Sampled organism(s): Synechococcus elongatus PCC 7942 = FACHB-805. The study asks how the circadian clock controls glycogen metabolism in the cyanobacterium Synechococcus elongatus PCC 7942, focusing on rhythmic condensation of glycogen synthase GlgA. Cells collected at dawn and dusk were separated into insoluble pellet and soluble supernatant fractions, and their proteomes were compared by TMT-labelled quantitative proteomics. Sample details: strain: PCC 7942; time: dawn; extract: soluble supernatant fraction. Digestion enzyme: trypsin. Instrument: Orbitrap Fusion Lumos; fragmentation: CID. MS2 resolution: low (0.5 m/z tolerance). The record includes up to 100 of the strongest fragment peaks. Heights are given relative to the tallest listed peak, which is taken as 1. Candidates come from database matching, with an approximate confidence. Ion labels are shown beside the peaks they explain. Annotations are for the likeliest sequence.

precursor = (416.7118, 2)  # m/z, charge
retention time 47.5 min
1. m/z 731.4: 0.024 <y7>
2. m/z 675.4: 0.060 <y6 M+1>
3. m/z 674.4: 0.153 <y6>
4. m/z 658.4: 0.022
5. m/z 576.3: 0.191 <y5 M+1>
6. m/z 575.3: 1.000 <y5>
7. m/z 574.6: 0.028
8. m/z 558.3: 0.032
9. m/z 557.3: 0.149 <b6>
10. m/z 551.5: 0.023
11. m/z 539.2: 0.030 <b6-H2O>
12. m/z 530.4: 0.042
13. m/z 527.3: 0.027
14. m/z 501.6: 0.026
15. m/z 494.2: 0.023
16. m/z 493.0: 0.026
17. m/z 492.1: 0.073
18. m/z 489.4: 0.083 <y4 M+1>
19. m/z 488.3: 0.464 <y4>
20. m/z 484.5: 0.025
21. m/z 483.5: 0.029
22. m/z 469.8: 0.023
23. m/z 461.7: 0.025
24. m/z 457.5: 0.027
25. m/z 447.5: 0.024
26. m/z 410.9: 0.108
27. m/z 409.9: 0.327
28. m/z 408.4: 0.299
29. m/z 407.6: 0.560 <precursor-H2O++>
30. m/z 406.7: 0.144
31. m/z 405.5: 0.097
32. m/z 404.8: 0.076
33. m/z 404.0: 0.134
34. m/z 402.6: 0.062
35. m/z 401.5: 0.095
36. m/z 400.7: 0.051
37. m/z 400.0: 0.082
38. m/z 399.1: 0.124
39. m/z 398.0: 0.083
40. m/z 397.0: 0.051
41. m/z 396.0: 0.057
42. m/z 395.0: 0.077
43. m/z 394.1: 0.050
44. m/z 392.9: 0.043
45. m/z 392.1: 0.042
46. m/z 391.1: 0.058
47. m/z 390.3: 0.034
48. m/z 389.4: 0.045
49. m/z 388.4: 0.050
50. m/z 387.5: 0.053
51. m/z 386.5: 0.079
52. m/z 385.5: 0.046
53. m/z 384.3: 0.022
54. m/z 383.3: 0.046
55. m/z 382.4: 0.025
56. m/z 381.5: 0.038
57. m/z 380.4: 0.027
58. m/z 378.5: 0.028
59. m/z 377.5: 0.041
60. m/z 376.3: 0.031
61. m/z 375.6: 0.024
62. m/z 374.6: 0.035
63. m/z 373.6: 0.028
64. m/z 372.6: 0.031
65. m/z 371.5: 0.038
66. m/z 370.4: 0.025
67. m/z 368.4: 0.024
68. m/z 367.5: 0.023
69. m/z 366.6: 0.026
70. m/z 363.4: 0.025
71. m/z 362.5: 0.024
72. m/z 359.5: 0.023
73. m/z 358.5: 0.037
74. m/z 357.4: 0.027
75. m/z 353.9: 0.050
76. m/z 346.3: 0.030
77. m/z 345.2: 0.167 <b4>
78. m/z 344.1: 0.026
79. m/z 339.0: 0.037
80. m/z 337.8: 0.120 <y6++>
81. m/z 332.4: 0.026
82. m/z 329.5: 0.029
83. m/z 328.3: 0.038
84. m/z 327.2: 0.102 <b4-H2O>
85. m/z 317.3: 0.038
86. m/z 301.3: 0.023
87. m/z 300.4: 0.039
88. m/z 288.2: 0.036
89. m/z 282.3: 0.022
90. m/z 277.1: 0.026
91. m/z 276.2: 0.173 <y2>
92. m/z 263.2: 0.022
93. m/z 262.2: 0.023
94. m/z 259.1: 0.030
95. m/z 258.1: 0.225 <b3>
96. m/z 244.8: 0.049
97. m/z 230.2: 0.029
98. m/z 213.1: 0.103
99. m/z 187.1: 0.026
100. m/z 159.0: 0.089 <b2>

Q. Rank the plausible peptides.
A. TGVSPDTR (0.99)

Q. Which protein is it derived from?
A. Small ribosomal subunit protein uS13 (rpsM, Q31L28), residues 37 to 44.

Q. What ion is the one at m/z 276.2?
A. m/z 276.2: y2, the last 2 residues (TR), charge 1+.